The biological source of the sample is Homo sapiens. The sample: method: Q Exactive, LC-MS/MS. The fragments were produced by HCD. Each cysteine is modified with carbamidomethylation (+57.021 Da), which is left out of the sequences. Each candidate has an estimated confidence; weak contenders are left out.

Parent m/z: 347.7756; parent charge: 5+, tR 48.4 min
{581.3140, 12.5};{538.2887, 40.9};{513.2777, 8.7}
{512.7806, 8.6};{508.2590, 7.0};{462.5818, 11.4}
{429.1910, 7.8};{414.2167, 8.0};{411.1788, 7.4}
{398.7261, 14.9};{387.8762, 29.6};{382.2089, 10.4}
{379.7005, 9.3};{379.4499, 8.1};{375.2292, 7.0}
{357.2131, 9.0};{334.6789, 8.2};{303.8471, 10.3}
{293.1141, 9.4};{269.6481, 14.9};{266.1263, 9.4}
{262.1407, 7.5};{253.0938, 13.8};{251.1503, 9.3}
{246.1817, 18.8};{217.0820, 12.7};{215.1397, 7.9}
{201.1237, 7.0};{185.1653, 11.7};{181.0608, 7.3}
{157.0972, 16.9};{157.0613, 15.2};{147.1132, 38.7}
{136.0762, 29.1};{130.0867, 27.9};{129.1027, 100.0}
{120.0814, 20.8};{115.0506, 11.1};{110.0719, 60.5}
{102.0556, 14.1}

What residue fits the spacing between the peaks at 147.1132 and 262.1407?
Here the gap is 115.0275, a match for aspartate (D) with its residue mass of 115.0269.

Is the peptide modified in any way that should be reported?
No, there is none to report.

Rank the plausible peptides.
SDEEIHDLHQRIDK - 0.99

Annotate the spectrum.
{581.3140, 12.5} y9²⁺;{538.2887, 40.9} ?;{513.2777, 8.7} QRID internal
{512.7806, 8.6} y8²⁺;{508.2590, 7.0} ?;{462.5818, 11.4} ?
{429.1910, 7.8} ?;{414.2167, 8.0} ?;{411.1788, 7.4} ?
{398.7261, 14.9} y6²⁺;{387.8762, 29.6} y9³⁺;{382.2089, 10.4} ?
{379.7005, 9.3} ?;{379.4499, 8.1} ?;{375.2292, 7.0} y3
{357.2131, 9.0} y3-H2O;{334.6789, 8.2} ?;{303.8471, 10.3} y7³⁺
{293.1141, 9.4} ?;{269.6481, 14.9} ?;{266.1263, 9.4} ?
{262.1407, 7.5} y2;{253.0938, 13.8} ?;{251.1503, 9.3} ?
{246.1817, 18.8} ?;{217.0820, 12.7} ?;{215.1397, 7.9} ?
{201.1237, 7.0} ?;{185.1653, 11.7} ?;{181.0608, 7.3} ?
{157.0972, 16.9} ?;{157.0613, 15.2} ?;{147.1132, 38.7} y1
{136.0762, 29.1} ?;{130.0867, 27.9} y1-NH3;{129.1027, 100.0} y1-H2O
{120.0814, 20.8} ?;{115.0506, 11.1} ?;{110.0719, 60.5} H immonium
{102.0556, 14.1} E immonium

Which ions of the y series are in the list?
y1, y2, y3, y6, y7, y8 and y9.

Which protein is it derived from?
Epoxide hydrolase 1 (EPHX1, P07099), residues 56 to 69.

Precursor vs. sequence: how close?
The error is +4.8 ppm relative to the theoretical m/z of 347.7739.